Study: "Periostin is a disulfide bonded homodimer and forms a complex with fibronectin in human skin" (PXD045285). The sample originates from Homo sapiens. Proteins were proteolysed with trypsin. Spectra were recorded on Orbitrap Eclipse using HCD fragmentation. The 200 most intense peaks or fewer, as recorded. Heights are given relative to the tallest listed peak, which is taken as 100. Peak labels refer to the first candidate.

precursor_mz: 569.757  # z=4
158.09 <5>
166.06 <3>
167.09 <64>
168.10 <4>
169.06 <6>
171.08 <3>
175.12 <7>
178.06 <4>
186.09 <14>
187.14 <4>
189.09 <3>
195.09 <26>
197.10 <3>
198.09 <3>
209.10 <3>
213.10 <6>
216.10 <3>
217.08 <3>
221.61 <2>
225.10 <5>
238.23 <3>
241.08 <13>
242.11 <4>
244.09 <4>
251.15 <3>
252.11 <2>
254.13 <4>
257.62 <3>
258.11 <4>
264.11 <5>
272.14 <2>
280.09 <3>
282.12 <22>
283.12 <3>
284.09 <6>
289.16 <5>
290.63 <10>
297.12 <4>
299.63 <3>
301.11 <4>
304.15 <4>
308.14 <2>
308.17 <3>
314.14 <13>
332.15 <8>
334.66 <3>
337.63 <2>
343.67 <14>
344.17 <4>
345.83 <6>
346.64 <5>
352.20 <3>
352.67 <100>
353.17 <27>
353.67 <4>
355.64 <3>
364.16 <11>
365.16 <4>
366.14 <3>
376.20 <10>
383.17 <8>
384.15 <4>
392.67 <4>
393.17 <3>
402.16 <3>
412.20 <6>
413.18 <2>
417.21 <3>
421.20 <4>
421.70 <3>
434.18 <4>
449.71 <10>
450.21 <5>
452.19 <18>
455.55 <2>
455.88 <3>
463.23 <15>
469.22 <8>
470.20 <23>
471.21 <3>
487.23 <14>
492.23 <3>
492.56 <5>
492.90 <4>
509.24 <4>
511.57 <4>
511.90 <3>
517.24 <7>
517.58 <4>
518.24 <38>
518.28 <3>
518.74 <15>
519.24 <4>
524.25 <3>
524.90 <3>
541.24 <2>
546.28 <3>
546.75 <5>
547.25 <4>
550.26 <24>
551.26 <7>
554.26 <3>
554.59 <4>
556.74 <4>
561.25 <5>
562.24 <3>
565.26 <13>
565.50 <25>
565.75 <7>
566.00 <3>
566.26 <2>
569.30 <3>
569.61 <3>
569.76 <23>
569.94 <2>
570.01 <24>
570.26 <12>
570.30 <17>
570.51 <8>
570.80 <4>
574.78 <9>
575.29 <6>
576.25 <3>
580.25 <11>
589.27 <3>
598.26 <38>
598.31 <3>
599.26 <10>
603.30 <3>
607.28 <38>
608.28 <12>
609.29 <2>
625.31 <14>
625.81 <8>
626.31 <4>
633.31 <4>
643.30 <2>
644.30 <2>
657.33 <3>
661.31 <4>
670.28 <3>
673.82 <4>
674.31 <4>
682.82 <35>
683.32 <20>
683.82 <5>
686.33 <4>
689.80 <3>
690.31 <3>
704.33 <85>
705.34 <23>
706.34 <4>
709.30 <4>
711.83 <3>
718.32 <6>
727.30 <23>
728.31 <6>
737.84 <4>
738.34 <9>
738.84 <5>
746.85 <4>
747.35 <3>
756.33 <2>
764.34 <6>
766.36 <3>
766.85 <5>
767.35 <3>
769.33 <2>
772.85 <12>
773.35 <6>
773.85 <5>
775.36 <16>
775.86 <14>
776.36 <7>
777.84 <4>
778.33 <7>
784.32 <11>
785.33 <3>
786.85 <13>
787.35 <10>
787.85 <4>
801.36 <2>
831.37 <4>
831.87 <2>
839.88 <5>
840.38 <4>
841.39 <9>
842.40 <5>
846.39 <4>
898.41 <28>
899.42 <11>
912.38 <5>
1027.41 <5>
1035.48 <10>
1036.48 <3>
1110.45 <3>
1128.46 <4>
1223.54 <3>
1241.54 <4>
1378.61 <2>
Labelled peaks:
ion	m/z
y8++	352.67
y8+	704.33
a1+	167.09
y11++	518.24
y7+	607.28
b5+	598.26
y14++	682.82
y10+	898.41
y8++ M+1	353.17
int. HG	195.09
parent-NH3++++	565.50
y6+	550.26
parent++++ M+1	570.01
y8+ M+1	705.34
parent++++	569.76
b6+	727.30
b4+	470.20
b2+	282.12
y14++ M+1	683.32
b4-H2O+	452.19
y16++	775.36
y5+	463.23
y11++ M+1	518.74
y13++	625.31
int. GQ	186.09
y8-H2O++	343.67
y16++ M+1	775.86
parent-H2O++++	565.26
b14++	786.85
a5+	570.26
y7+ M+1	608.28
b5-H2O+	580.25
y10+ M+1	899.42
b7+	784.32
b6++	364.16
b14++ M+1	787.35
y4+	376.20
y11+	1035.48
b5+ M+1	599.26
y10++	449.71
b5-H2O++	290.63
y12++	574.78
y15-NH3++	738.34
y9+	841.39
y13++ M+1	625.81
int. HGH	332.15
b3+	383.17
y1+	175.12
y6+ M+1	551.26
y16+++	517.24
y16++ M+2	776.36
b14-NH3++	778.33
parent-NH3++++ M+1	565.75
b6+ M+1	728.31
b13++	718.32
y12++ M+1	575.29
y11+++	345.83
y9-H2O++	412.20
y15-NH3++ M+1	738.84
y17++	839.88
y10++ M+1	450.21
y9+ M+1	842.40
b9+	1027.41
y16-NH3++	766.85
b2-H2O+	264.11
y14++ M+2	683.82
y3+	289.16
b8+	912.38
y1-NH3+	158.09
int. PGS	242.11
y8+ M+2	706.34
b14-H2O++	777.84
y8++ M+2	353.67
y15++	746.85
y11++ M+2	519.24
y9++	421.20
a2+	254.13
y16+++ M+1	517.58
y14-NH3++	674.31
y8-H2O++ M+1	344.17
y11-H2O++	509.24
y14-H2O++	673.82
b7++	392.67
b10+	1128.46
b14++ M+2	787.85
y13++ M+2	626.31
y8-H2O+	686.33
b11+	1241.54
y17++ M+1	840.38
int. GQD	301.11
y17-NH3++	831.37
int. QE	258.11
a1+ M+1	168.10
b7-NH3++	384.15
y15-H2O++	737.84
int. QD	244.09
b7+ M+1	785.33
int. IH	251.15
b16+++	576.25
int. TIH	352.20
y16-NH3++ M+1	767.35
b4+ M+1	471.21
b12++	689.80
int. IHG	308.17
b10-H2O+	1110.45
b2+ M+1	283.12
b5++	299.63
y16-H2O++	766.36
y15++ M+1	747.35
y9++ M+1	421.70
int. ST-H2O	171.08
int. SQ	216.10
int. SQ-H2O	198.09
int. DT	217.08
b7++ M+1	393.17
y13+++	417.21
y7-H2O+	589.27
b14+++	524.90
int. ST	189.09
b12++ M+1	690.31
y14+++ M+1	455.88
int. SQEG	402.16
b6-NH3++	355.64
y11+ M+1	1036.48
b11-H2O+	1223.54
parent-NH3++++ M+2	566.00
b12+	1378.61
y14+++	455.55
a7+	756.33
y7+ M+2	609.29
y3-NH3+	272.14
y17-NH3++ M+1	831.87
ID: H[+57.0215]STSQEGQDTIHGHPGSSSGGR (fair, 75%); else [+57.0215]-HSTSQEGQDTIHGHPGSSSGGR (speculative, 15%)
The site of the modification is ambiguous.
Source protein: Filaggrin (FLG, P20930) | Position in protein: 2452-2473 | Observed mass: 2274.999 Da